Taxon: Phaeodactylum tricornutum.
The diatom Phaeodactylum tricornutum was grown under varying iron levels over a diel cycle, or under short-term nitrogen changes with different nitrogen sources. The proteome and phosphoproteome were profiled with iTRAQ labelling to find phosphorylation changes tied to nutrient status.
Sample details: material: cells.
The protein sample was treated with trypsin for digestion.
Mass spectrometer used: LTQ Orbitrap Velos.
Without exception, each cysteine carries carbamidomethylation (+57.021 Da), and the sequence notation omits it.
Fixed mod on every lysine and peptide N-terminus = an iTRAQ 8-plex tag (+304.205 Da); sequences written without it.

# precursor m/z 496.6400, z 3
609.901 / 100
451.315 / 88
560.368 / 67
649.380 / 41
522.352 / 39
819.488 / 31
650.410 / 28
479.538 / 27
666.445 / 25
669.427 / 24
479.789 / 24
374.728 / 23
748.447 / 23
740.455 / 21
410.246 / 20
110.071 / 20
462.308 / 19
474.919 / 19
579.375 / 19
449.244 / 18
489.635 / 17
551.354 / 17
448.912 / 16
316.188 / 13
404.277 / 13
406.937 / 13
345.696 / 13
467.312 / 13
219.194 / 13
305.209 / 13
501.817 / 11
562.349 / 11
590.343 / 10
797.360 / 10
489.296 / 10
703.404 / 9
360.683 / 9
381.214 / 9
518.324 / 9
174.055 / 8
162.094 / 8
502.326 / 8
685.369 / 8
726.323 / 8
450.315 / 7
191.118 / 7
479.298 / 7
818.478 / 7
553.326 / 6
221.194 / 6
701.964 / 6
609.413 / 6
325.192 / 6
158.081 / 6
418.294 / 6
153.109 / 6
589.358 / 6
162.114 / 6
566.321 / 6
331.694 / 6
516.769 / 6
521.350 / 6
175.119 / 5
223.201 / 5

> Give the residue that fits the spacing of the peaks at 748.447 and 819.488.
Here the gap is 71.041, a match for alanine (A) with its residue mass of 71.037.

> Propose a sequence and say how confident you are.
- TATAVAFAK: 98%

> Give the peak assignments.
ion	m/z
whole tag	305.209
y_1	451.315
y_2	522.352
b_4	649.380
y_3	669.427
y_4	740.455
b_5	748.447
b_6	819.488

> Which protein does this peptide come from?
40S ribosomal protein S16 (PHATRDRAFT_17519, B7FPK3), residues 15 to 23.